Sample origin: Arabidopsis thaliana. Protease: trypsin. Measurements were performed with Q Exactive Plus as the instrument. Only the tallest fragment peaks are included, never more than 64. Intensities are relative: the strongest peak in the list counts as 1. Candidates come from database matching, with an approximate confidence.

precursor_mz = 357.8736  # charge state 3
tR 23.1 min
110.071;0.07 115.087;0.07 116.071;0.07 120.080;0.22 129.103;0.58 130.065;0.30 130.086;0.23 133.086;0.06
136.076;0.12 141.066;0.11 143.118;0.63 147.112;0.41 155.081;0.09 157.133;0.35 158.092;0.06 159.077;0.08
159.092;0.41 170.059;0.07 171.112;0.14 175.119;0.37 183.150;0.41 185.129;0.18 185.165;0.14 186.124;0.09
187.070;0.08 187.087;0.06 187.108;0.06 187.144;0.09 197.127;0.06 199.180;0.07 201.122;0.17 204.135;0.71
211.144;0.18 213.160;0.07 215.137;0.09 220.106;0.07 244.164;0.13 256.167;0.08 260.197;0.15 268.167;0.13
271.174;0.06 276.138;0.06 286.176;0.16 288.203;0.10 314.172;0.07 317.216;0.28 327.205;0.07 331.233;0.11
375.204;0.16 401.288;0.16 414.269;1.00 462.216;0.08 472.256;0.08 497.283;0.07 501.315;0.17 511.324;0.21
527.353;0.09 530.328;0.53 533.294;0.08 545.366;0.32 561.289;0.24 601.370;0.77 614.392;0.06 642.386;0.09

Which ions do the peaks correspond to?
[(414.269, "y4"), (204.135, "y2"), (129.103, "y1-H2O"), (147.112, "y1"), (159.092, "W immonium"), (317.216, "y3"), (561.289, "b4"), (130.086, "y1-NH3"), (511.324, "y5"), (375.204, "b3"), (268.167, "PIG internal"), (186.124, "y2-H2O"), (256.167, "y5++"), (533.294, "a4"), (497.283, "b4-CH4SO"), (276.138, "b2"), (187.108, "y2-NH3")]

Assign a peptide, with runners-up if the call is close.
M[+15.9949]KVWPPIGK
Confidence: 0.98